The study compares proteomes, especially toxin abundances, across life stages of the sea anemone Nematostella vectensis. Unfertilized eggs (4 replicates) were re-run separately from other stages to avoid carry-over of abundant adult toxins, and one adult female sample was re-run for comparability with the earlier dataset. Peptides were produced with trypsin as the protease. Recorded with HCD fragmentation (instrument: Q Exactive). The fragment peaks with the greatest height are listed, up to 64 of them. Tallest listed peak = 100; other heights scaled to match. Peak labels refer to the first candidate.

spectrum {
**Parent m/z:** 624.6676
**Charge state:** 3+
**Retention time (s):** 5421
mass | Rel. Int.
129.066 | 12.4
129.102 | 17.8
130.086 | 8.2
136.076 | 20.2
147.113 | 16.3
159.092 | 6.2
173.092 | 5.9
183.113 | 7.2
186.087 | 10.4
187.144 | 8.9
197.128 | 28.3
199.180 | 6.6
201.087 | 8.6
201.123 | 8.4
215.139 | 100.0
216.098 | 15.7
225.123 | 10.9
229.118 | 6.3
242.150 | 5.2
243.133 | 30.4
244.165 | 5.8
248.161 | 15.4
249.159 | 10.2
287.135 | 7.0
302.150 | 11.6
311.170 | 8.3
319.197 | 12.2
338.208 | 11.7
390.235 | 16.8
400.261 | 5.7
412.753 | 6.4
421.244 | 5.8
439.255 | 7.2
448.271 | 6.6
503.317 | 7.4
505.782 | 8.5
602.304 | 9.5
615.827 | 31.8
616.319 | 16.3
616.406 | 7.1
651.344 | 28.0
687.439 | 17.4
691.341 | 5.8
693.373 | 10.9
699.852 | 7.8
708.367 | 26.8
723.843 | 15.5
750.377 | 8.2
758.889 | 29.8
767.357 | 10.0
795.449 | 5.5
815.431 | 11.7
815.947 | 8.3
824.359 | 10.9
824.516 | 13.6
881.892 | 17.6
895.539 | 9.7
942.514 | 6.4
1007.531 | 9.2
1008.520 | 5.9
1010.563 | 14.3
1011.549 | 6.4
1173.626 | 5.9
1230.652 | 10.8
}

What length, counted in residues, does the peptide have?
Number of residues: 18.

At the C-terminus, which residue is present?
Lysine (K)

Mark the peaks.
147.113: y1, 248.161: y2, 319.197: y3, 390.235: y4, 503.317: y5, 616.406: y6, 687.439: y7, 412.753: y8^2, 895.539: y9, 448.271: y9^2, 1010.563: y10, 505.782: y10^2, 1173.626: y11, 1230.652: y12, 615.827: y12^2, 651.344: y13^2, 708.367: y14^2, 758.889: y15^2, 815.431: y16^2, 243.133: b2, 129.102: y1-18, 130.086: y1-17, 699.852: y14-17^2, 750.377: y15-17^2, 225.123: b2-18, 338.208: b3-18, 439.255: b4-18, 215.139: a2, 129.066: int. AG, 173.092: int. AT, 186.087: int. NA, 216.098: int. TN, 287.135: int. TNA, 136.076: immonium Y

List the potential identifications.
EILTNAGYDAHALIAATK (prob. 0.99)

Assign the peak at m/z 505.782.
m/z 505.782, ion y10^2, the last 10 residues (DAHALIAATK), charge 2+.

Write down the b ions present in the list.
b2.

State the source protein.
C2H2-type domain-containing protein (NEMVEDRAFT_v1g243590, A7S8K4), residues 490 to 507.

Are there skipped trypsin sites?
No.